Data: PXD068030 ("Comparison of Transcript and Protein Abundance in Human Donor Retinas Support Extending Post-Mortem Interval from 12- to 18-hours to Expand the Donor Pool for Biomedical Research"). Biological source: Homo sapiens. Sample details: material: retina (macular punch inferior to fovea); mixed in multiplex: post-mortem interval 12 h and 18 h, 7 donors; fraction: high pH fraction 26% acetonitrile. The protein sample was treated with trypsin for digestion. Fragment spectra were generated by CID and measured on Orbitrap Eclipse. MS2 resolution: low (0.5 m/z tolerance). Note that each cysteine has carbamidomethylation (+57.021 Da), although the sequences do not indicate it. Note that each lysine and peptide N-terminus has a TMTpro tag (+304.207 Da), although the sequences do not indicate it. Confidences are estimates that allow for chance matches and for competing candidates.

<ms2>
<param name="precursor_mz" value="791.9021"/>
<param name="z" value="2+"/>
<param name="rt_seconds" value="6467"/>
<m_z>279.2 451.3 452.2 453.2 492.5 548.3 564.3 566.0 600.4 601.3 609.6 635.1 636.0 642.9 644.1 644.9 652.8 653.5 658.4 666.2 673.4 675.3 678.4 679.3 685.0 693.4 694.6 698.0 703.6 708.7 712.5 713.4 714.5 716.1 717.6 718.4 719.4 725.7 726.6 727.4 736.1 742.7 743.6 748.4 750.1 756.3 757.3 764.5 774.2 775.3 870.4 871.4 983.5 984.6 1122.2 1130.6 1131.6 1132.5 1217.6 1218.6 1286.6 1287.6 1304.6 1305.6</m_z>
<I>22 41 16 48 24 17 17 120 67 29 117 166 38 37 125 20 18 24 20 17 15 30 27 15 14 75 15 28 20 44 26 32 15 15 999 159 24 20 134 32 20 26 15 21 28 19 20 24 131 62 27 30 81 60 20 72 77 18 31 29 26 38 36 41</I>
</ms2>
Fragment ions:
279.2 → y2
453.2 → y4
600.4 → y5
713.4 → y6
871.4 → y8
870.4 → b5
983.5 → b6
1130.6 → b7
1217.6 → b8
1304.6 → b9
1286.6 → b9-H2O
601.3 → y5 isotope
714.5 → y6 isotope
984.6 → b6 isotope
1218.6 → b8 isotope
Interpretation: YDEGTLFSSFL (confidence 90%)
PTMs: only the fixed ones | Molecular formula: C68[13C]7H108N12[15N]2O23 | Theoretical neutral mass: 1581.7887 Da | Error: +0.6 ppm | Bond coverage: 6 of 10 | Source protein: Calcium-dependent secretion activator 1 (CADPS, Q9ULU8) | Residues: 1199-1209 | Species: Homo sapiens | Neutral mass: 1581.790 Da | Order not fixed by the main ion series: Y1-E3, G4-T5, F10-L11